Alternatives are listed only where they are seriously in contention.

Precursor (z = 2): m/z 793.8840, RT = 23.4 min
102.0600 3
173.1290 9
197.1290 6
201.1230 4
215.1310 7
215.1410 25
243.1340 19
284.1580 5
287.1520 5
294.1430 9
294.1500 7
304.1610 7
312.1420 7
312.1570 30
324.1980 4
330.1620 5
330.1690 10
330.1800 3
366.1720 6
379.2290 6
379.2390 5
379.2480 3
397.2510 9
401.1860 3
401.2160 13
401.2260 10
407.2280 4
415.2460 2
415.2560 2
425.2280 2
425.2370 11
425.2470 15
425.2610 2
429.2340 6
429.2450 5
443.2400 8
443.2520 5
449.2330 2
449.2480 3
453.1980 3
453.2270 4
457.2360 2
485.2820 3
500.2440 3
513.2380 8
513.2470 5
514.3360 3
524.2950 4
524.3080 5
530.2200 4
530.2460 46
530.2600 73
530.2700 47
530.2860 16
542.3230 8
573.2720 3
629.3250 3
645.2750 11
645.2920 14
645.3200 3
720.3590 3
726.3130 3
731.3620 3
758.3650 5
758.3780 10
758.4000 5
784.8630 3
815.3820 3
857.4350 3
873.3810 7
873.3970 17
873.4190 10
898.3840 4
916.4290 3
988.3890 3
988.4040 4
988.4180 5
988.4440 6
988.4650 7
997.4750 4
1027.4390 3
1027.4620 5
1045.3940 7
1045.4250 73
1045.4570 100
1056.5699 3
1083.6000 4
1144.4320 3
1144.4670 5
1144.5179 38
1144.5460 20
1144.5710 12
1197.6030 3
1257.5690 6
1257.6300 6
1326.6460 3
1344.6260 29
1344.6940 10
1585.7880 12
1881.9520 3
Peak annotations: {"304.1610": "y2", "530.2600": "y4", "645.2920": "y5", "758.3650": "y6", "873.3970": "y7", "988.4180": "y8", "1045.4570": "y9", "1144.5179": "y10", "1344.6260": "y12", "243.1340": "b2", "330.1690": "b3", "443.2520": "b4", "542.3230": "b5", "720.3590": "b13 2+", "513.2380": "y4-NH3", "1027.4390": "y9-H2O", "312.1570": "b3-H2O", "425.2370": "b4-H2O", "524.3080": "b5-H2O", "215.1410": "a2", "415.2560": "a4", "784.8630": "prec-H2O 2+", "173.1290": "int. IS-CO", "201.1230": "int. IS"}
Best hit: EISLVGDDLDPERE
Conf.: 99%
PTMs: none; Molecular formula: C66H107N17O28; Calculated mass: 1585.7471 Da; Precursor error: +4.0 ppm; Matched intensity: 43%; Bonds covered: 11 of 13; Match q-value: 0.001; From protein: Calsyntenin-3 (CLSTN3, Q9BQT9); Protein's organism: Homo sapiens; Precursor neutral mass: 1585.753 Da; Residues the ladder does not order: E1-I2, P11-E12

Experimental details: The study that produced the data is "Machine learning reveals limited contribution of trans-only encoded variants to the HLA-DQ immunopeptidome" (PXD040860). Species of origin: Homo sapiens. Sample conditions: run type: fraction series; strain: IHW09023; material: HLA-homozygous B lymphoblastoid cells; medium: RPMI with 15% fetal bovine serum and sodium pyruvate; extract: HLA-DQ-bound peptides (SPVL3 antibody affinity eluate); fraction: RP-HPLC fraction 21. The peptides went into the measurement without being digested by a protease. What were the spectra measured on? TripleTOF 5600.